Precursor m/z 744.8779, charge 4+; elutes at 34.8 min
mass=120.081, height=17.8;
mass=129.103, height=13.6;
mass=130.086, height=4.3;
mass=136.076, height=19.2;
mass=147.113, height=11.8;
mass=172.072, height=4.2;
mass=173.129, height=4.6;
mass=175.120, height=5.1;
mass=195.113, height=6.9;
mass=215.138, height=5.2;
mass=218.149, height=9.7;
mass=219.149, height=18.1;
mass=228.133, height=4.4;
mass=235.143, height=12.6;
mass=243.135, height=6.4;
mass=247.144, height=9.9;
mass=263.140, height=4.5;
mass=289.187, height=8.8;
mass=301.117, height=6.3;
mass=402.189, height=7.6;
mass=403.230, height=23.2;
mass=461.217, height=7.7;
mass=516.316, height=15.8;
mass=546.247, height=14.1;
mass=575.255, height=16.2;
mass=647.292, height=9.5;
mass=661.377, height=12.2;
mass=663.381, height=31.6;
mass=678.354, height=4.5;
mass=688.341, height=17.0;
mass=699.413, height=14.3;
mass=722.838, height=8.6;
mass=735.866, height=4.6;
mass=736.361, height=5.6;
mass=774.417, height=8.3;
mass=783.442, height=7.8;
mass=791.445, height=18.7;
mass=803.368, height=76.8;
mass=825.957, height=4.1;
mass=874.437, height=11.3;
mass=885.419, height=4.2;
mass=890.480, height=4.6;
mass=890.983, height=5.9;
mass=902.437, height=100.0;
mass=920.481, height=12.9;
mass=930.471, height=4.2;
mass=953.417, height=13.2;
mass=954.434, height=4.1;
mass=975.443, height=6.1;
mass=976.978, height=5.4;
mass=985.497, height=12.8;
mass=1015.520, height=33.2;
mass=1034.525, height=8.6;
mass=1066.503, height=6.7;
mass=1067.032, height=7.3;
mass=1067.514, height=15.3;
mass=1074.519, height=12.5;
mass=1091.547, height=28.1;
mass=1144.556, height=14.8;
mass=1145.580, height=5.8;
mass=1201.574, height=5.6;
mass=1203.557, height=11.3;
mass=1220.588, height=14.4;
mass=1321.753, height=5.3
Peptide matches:
* HILANEC[Carbamidomethyl]DLMESIEPDVVKPHLTSTK | highly likely, 90%
Mods: carbamidomethylation on C7; Elemental formula: C128H210N34O43S2; Mass error: +3.1 ppm; Share of listed intensity explained: 12%; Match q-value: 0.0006; Source protein: Ras-related protein Rab-38 (RAB38, P57729); Location: 176-201; Protein's organism: Homo sapiens; Neutral mass: 2975.482 Da; Stretches of unproven order: H1-E6, C7-D8, S12-E14, P15-K19, P20-T25
Interpreted peaks: y1-18 129.103, y1-17 130.086, y1 147.113, y12^2+ 661.377, b6 678.354, y7 783.442, y15^2+ 825.957, y16^2+ 890.480, y16^2+ isotope 890.983, b8 953.417, b17-17^2+ 975.443, b9 1066.503, y12 1321.753

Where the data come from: Taxonomy: Homo sapiens. The sample: strain: A431; treatment: BH3-mimetic cocktail (ABT-737 plus S63845); dose: 2.5 µM ABT-737, 0.5 µM S63845. Proteins were proteolysed with trypsin. The fragmentation method was HCD, and the measurements were made on Orbitrap Eclipse.